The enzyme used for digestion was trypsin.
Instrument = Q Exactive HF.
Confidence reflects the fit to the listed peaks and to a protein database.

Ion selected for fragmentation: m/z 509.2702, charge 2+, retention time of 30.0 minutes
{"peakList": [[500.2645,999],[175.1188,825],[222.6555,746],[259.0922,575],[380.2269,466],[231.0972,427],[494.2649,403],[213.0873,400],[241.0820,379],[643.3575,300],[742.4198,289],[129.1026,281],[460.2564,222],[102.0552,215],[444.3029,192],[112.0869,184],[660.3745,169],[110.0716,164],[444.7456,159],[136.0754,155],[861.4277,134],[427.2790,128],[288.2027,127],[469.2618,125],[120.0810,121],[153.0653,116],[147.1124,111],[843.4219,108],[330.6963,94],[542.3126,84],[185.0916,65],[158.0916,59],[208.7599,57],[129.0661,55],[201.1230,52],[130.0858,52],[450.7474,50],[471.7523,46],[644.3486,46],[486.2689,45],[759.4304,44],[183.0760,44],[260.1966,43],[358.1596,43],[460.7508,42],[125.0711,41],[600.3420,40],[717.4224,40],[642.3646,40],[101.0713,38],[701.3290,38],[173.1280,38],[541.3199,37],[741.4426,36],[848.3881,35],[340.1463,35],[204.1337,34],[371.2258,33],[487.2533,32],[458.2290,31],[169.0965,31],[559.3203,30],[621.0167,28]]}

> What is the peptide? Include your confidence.
[+42.0106]-SEVTDLRR - fairly confident

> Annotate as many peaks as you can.
500.2645 = p-H2O(2+); 175.1188 = y1; 259.0922 = b2; 380.2269 = y6(2+); 231.0972 = a2; 241.0820 = b2-H2O; 643.3575 = y5-NH3; 742.4198 = y6-NH3; 102.0552 = a1; 444.3029 = y3; 112.0869 = Imm-R-NH3; 660.3745 = y5; 444.7456 = y7(2+); 427.2790 = y3-NH3; 843.4219 = b7; 330.6963 = y5(2+); 542.3126 = y4-NH3; 158.0916 = y1-NH3; 201.1230 = internal VT; 486.2689 = internal TDLR; 358.1596 = b3; 642.3646 = y5-H2O; 173.1280 = internal VT-CO; 541.3199 = y4-H2O; 741.4426 = y6-H2O; 340.1463 = b3-H2O; 371.2258 = y6-H2O(2+); 559.3203 = y4

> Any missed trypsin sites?
Missed cleavages: 1; C-terminal to R7.

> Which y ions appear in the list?
y1, y3, y4, y5, y6 and y7.

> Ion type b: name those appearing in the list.
b2, b3 and b7.